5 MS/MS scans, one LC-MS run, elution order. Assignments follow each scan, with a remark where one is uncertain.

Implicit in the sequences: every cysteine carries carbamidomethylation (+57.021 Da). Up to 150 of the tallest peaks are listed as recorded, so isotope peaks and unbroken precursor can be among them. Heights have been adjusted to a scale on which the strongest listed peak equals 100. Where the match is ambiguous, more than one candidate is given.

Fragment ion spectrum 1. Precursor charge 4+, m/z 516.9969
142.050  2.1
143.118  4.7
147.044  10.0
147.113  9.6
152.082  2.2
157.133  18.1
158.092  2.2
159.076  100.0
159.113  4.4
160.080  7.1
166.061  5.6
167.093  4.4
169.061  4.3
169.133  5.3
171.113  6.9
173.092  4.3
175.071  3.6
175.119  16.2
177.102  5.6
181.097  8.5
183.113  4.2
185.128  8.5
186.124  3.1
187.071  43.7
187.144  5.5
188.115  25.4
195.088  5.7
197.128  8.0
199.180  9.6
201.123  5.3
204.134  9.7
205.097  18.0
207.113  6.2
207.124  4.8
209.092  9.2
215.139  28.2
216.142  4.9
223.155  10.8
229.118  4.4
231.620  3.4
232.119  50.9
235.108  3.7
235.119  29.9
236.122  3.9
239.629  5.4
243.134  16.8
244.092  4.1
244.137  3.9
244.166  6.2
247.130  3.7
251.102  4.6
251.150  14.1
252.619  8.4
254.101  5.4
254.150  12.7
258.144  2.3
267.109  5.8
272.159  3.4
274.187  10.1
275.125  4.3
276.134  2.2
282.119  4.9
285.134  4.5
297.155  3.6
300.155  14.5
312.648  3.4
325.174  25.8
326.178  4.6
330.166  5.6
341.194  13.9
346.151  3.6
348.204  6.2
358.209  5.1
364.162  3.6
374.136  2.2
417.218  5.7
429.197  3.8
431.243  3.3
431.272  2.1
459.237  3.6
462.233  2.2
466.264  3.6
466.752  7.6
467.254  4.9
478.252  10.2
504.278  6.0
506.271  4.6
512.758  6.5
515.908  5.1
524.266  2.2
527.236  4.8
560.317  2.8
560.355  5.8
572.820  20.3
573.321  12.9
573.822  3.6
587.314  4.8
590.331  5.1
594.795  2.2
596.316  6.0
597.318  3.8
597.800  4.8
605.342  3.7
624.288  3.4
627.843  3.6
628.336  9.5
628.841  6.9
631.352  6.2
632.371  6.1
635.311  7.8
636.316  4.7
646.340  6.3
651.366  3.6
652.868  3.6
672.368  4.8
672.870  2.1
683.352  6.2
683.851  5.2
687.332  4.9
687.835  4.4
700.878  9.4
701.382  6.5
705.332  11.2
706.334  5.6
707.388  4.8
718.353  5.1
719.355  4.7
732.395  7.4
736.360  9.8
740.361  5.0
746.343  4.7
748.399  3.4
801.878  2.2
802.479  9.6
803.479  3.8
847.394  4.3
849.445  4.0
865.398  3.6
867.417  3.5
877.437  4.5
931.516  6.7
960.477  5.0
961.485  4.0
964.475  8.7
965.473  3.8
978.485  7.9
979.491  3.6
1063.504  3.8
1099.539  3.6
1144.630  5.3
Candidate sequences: not identified
A peptide near this m/z would explain some peaks: FGAQGGVEGLKTEVR, 3+, precursor 516.61. Ions: y1 175.119, b2 205.097, y2 274.187, b3 276.134, y4 504.278, y5 632.371, b8 746.343, y7 802.479, y8 931.516, y11 1144.630

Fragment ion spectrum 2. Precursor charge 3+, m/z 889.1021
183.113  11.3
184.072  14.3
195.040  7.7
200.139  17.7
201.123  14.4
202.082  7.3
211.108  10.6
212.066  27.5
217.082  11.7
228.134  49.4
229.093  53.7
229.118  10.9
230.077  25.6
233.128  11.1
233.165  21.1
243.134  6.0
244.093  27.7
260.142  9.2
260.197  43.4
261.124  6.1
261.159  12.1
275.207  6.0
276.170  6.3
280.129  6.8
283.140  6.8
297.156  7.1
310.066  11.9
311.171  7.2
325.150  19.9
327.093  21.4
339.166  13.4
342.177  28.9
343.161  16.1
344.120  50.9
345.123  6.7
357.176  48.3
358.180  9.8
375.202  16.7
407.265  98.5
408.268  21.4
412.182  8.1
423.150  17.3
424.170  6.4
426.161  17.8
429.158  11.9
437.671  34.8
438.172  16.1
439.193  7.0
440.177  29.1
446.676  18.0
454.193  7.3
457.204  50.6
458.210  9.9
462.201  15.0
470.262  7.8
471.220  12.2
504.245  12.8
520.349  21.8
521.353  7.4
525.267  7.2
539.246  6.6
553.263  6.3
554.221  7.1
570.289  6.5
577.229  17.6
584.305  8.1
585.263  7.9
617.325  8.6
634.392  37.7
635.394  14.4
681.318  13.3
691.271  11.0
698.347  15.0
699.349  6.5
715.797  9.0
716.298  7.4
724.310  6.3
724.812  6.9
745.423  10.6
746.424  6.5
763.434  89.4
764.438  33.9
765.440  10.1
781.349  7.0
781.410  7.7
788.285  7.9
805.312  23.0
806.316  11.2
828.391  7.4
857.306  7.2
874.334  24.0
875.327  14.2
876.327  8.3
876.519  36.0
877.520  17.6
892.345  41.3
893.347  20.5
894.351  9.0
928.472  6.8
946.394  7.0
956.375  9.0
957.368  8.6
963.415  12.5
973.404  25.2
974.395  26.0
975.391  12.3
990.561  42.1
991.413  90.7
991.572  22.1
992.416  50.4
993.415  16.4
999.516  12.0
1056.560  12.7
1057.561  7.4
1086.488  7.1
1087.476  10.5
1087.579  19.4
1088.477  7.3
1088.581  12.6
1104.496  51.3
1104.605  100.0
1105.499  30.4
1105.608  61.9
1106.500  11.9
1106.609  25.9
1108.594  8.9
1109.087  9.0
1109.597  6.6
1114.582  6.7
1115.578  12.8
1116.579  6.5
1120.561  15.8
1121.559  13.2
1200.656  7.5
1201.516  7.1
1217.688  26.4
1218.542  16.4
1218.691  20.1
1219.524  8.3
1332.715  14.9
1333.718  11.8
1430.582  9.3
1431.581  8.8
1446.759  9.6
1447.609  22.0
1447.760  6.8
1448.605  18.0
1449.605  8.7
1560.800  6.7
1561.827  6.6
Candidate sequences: unassigned
A peptide near this m/z would explain some peaks: KMSDDNNSVLNNDINNIENIFIK, 3+, precursor 888.77. Ions: b2 260.142, y2 260.197, y3 407.265, b4 462.201, y4 520.349, b5 577.229, y5 634.392, b6 691.271, y6 763.434, b7 805.312, y7 876.519, b8 892.345, y8 990.561, b9 991.413, b10 1104.496, y9 1104.605, y10 1217.688, b11 1218.542, y11 1332.715, y12 1446.759, b13 1447.609, y13 1560.800

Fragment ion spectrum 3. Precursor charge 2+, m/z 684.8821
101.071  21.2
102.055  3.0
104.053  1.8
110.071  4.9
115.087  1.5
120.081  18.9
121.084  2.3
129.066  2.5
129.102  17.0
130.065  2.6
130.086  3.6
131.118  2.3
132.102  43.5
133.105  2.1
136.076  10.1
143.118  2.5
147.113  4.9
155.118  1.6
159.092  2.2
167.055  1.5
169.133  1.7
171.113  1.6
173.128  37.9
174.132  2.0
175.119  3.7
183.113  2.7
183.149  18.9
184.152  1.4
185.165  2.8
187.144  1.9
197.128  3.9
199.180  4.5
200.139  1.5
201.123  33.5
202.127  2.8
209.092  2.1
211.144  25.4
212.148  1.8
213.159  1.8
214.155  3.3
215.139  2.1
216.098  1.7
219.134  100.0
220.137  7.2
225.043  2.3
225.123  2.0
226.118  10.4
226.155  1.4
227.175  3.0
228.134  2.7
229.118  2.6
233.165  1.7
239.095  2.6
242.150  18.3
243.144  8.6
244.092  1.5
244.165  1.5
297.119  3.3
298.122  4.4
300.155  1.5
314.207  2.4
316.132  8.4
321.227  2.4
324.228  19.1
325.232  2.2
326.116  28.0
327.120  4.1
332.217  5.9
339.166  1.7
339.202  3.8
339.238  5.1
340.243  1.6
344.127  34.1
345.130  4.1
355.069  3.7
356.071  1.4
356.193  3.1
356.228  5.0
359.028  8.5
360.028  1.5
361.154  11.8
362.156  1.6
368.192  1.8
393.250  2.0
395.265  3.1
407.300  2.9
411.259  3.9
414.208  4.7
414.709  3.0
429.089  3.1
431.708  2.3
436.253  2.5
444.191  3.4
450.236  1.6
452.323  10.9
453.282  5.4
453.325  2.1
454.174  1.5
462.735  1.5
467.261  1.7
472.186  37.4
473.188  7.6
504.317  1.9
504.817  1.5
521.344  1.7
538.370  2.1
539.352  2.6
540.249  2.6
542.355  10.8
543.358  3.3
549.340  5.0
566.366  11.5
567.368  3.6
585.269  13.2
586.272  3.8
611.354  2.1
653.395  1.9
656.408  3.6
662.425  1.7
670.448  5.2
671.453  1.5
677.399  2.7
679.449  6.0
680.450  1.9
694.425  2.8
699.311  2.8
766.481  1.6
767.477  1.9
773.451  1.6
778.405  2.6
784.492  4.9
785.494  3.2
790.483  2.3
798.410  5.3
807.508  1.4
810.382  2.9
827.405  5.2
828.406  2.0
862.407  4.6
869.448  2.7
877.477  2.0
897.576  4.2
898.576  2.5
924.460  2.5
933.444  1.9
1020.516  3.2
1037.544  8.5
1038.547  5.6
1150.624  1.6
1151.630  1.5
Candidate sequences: not identified

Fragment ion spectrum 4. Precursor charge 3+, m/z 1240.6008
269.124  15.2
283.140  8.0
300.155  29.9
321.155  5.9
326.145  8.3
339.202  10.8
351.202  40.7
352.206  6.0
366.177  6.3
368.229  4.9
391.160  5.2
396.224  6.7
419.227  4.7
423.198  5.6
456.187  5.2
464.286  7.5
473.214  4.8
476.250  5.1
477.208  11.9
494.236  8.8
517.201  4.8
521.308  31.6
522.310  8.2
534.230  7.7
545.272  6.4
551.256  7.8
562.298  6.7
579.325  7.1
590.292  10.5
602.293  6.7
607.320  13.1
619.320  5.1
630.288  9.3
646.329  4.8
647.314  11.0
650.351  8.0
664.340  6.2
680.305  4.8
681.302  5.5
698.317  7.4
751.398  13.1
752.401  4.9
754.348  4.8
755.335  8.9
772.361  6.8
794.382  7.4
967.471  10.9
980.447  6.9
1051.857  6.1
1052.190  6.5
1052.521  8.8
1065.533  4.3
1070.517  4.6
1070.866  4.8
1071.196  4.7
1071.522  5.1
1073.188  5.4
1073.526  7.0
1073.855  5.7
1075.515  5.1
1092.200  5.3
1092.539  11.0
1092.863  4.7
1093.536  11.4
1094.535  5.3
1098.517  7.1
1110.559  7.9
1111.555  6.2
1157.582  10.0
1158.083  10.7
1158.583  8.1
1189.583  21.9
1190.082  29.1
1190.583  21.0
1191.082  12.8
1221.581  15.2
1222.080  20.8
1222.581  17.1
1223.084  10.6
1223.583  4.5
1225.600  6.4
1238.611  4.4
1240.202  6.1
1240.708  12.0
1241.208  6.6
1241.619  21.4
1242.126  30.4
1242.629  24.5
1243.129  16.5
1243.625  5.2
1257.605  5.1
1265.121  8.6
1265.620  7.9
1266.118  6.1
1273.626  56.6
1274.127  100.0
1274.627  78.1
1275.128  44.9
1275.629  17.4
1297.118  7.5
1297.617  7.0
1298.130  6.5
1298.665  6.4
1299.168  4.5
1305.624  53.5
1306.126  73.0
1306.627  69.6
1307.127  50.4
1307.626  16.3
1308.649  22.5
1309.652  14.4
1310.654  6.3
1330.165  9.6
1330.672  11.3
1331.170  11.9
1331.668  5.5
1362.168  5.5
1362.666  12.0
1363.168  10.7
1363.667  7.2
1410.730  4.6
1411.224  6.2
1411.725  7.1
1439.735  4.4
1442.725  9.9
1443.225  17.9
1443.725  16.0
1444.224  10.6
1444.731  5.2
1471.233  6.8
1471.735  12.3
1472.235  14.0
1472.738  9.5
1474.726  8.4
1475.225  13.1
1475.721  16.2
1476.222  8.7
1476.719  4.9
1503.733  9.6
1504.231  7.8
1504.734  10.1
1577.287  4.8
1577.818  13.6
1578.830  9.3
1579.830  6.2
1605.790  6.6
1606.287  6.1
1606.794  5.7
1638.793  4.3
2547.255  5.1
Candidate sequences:
1. GELFGPNGPQLPAPNM[+15.9949]LM[+15.9949]MDRIPLMSETEGLFGK (prob. 0.40)
2. GELFGPNGPQLPAPNMLM[+15.9949]M[+15.9949]DRIPLMSETEGLFGK (prob. 0.35)
3. GELFGPNGPQLPAPNM[+15.9949]LMM[+15.9949]DRIPLMSETEGLFGK (prob. 0.25)
Too few site-determining ions to place the modification firmly.
From protein: 3-hydroxydecanoyl-[acyl-carrier-protein] dehydratase (fabA, B6ELS3)
Position in protein: 19-52
Matched peaks for the first candidate: [(351.202, "y3"), (464.286, "y4"), (521.308, "y5"), (650.351, "y6"), (751.398, "y7"), (967.471, "y9"), (1098.517, "y10"), (1308.649, "y12"), (1221.581, "y21^2"), (1305.624, "y23^2"), (1362.168, "y24^2"), (1474.726, "y26^2"), (300.155, "b3"), (772.361, "b8"), (1110.559, "b11"), (1189.583, "y21-CH4SO^2"), (1273.626, "y23-CH4SO^2"), (1297.118, "y23-NH3^2"), (1330.165, "y24-CH4SO^2"), (1442.725, "y26-CH4SO^2"), (698.317, "b7-NH3"), (754.348, "b8-H2O"), (755.335, "b8-NH3"), (980.447, "b10-NH3"), (1093.536, "b11-NH3"), (269.124, "int. GPN"), (283.140, "int. GPQ"), (326.145, "int. GPNG"), (339.202, "int. PQL"), (366.177, "int. PNGP"), (396.224, "int. GPQL"), (494.236, "int. PNGPQ"), (607.320, "int. PNGPQL"), (352.206, "y3 iso1"), (522.310, "y5 iso1"), (752.401, "y7 iso1"), (1094.535, "b11-NH3 iso1"), (1111.555, "b11 iso1"), (1190.082, "y21-CH4SO^2 iso1"), (1190.583, "y21-CH4SO^2 iso2"), (1191.082, "y21-CH4SO^2 iso3"), (1222.080, "y21^2 iso1"), (1222.581, "y21^2 iso2"), (1223.084, "y21^2 iso3"), (1274.127, "y23-CH4SO^2 iso1"), (1274.627, "y23-CH4SO^2 iso2"), (1275.128, "y23-CH4SO^2 iso3"), (1297.617, "y23-NH3^2 iso1"), (1298.130, "y23-NH3^2 iso2"), (1306.126, "y23^2 iso1"), (1306.627, "y23^2 iso2"), (1307.127, "y23^2 iso3"), (1309.652, "y12 iso1"), (1310.654, "y12 iso2"), (1330.672, "y24-CH4SO^2 iso1"), (1331.170, "y24-CH4SO^2 iso2"), (1331.668, "y24-CH4SO^2 iso3"), (1362.666, "y24^2 iso1"), (1363.168, "y24^2 iso2"), (1363.667, "y24^2 iso3"), (1443.225, "y26-CH4SO^2 iso1"), (1443.725, "y26-CH4SO^2 iso2"), (1444.224, "y26-CH4SO^2 iso3"), (1475.225, "y26^2 iso1"), (1475.721, "y26^2 iso2"), (1476.222, "y26^2 iso3")]

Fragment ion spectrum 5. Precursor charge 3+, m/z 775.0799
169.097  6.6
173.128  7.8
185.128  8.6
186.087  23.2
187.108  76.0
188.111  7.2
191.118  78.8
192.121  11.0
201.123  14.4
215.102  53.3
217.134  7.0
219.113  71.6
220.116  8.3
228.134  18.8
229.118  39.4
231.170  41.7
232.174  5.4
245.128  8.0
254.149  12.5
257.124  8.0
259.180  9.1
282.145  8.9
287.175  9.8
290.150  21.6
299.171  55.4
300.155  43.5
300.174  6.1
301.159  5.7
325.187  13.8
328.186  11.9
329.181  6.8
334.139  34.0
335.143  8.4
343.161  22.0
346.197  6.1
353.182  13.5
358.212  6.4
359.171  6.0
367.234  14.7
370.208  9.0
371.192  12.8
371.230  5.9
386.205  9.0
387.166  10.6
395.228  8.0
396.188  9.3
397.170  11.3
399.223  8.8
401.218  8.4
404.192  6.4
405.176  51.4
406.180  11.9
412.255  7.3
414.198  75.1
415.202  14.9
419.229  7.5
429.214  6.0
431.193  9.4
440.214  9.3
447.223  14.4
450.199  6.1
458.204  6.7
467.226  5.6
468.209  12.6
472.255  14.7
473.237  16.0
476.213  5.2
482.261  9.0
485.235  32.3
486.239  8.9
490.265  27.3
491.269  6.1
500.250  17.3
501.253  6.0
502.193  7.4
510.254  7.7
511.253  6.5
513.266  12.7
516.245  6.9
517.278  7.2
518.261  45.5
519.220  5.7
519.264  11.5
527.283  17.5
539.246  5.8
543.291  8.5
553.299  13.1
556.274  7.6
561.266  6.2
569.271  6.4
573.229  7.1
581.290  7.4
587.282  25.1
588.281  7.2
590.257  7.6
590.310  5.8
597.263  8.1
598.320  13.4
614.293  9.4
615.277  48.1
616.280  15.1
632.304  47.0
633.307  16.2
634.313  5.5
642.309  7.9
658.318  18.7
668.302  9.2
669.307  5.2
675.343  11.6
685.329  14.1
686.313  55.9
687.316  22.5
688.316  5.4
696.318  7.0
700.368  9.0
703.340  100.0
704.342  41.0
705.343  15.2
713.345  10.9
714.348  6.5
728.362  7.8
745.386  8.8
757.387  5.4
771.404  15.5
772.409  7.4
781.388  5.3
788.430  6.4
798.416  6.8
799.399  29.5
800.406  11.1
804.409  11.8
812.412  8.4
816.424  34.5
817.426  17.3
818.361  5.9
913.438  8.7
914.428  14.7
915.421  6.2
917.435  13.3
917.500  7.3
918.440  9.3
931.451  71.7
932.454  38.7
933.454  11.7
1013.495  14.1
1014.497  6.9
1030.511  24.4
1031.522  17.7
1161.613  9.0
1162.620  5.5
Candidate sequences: not identified

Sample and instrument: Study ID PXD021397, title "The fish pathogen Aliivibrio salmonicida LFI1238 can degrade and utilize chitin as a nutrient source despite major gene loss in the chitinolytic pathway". Sample organism: Aliivibrio salmonicida LFI1238. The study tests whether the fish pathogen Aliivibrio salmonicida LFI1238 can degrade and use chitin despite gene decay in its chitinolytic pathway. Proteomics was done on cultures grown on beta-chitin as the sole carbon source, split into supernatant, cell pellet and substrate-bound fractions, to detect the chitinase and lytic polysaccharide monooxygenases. The sample: strain: LFI1238; medium: minimal medium with 1% beta-chitin as sole carbon source; time: mid-exponential phase. Enzymatic digestion was performed using trypsin. Instrument: Q Exactive, HCD.